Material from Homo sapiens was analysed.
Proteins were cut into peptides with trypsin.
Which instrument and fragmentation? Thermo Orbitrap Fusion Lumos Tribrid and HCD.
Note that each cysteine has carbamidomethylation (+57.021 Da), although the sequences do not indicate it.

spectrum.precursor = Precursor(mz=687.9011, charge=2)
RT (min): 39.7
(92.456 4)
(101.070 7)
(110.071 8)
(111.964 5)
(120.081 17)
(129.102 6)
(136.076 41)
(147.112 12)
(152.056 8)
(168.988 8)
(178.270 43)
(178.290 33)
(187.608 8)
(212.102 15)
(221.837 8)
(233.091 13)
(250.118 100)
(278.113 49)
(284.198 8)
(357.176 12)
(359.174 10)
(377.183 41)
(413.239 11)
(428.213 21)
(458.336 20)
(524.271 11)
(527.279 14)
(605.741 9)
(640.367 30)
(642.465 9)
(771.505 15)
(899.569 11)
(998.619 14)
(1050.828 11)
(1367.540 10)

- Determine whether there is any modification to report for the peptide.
  Nope.

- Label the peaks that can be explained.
  imm. Q (101.07), y1-H2O (129.10), imm. Y (136.08), y1 (147.11), a2 (250.12), b2 (278.11), AIV internal (284.20), VQE internal (357.18), b3-H2O (359.17), b3 (377.18), EAIV internal (413.24), VQEA internal (428.21), y4 (458.34), y6 (642.47), y7 (771.51), y8 (899.57), y9 (998.62)

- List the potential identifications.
  NYVVQEAIVVIK (confidence 99%)

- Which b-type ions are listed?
  b2 and b3.